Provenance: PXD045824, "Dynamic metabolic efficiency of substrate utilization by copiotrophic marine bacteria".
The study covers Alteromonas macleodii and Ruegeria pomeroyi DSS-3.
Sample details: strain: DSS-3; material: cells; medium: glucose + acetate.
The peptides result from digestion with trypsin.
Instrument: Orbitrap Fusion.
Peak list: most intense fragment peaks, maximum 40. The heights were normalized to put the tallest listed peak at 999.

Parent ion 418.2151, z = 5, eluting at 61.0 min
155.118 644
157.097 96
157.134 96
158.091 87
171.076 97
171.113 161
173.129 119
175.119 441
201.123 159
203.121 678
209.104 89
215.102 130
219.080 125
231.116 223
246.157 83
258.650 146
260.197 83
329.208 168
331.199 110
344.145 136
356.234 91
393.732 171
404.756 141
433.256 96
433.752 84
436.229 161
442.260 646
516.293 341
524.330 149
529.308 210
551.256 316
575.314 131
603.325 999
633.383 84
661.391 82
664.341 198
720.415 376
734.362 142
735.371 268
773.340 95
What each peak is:
- y1-NH3, 158.091
- y1, 175.119
- y7 2+, 393.732
- y8-H2O 2+, 433.256
- y8 2+, 442.260
- y5, 529.308
Putative IDs: {"FFHDGRLESDPTRPSGIR": "90%"}
Monoisotopic mass: 2086.0344 Da
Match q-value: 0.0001
Protein match: Methylamine utilization protein MauG, putative (SPO0858, Q5LV44)
Protein positions: 114-131